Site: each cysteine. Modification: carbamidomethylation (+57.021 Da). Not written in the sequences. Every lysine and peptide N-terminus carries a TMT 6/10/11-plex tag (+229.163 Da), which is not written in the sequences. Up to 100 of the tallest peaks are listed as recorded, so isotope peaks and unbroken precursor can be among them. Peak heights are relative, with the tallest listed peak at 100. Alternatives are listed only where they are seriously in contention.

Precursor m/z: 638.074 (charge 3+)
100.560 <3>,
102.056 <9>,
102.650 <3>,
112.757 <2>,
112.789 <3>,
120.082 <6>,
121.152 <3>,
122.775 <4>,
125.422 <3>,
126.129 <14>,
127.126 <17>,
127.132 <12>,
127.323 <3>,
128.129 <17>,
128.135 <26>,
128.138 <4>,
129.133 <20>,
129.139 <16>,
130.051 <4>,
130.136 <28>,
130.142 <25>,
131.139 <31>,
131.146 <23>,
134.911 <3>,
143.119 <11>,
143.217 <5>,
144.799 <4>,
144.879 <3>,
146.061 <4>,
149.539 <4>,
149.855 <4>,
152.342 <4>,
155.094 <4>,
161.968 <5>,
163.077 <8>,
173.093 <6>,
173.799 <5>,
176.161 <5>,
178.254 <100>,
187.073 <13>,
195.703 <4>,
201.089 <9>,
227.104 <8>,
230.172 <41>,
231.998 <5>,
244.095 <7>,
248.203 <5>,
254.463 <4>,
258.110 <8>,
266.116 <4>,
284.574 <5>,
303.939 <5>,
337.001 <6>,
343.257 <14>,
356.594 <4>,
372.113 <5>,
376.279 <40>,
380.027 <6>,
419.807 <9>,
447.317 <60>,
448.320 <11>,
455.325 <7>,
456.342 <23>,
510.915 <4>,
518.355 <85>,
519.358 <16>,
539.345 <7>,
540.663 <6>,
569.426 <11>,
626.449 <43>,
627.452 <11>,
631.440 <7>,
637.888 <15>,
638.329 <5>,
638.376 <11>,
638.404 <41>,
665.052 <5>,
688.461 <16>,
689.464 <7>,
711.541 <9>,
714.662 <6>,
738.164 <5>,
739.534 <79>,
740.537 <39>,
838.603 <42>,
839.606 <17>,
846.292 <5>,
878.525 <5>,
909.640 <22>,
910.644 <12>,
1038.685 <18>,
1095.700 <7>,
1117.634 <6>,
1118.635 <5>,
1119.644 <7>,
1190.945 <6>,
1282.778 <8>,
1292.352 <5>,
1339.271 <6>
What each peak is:
- y3, 518.355
- b5, 739.534
- y2, 447.317
- b4, 626.449
- b6, 838.603
- cleaved tag, 230.172
- y1, 376.279
- b5 M+1, 740.537
- tag reporter, 131.139
- tag reporter, 130.136
- tag reporter, 128.135
- tag reporter, 130.142
- tag reporter, 131.146
- b2, 456.342
- b7, 909.640
- tag reporter, 129.133
- b8, 1038.685
- b6 M+1, 839.606
- tag reporter, 127.126
- tag reporter, 128.129
- y3 M+1, 519.358
- tag reporter, 129.139
- y5, 688.461
- b1, 343.257
- tag reporter, 126.129
- internal-EG, 187.073
- tag reporter, 127.132
- b7 M+1, 910.644
- y2 M+1, 448.320
- b3, 569.426
- b4 M+1, 627.452
- a5, 711.541
- internal-AE, 201.089
- Imm-E, 102.056
- internal-AEG, 258.110
- internal-GEG, 244.095
- y5 M+1, 689.464
- b9, 1095.700
- y4, 631.440
- internal-AE-CO, 173.093
- tag reporter, 128.138
Proposed sequence: LLLGLVAEGEGIAAK
Chance of being right: 0.99
Calculated monoisotopic mass: 1911.1810 Da | Matched intensity: 68% | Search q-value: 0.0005 | Organism: Desulfitobacterium hafniense | Neutral mass: 1911.200 Da | Peptide ends: one end was not made by the enzyme | Order not fixed by the main ion series: none

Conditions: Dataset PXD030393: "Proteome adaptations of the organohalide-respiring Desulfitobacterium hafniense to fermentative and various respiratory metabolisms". Sample source (organism): Desulfitobacterium hafniense DCB-2. Conditions of this sample: strain: DCB-2; material: cells; extract: OFF-Gel peptide fraction; fraction: 02. Enzyme used for proteolysis: trypsin. Recorded with HCD fragmentation (instrument: Orbitrap Fusion Lumos).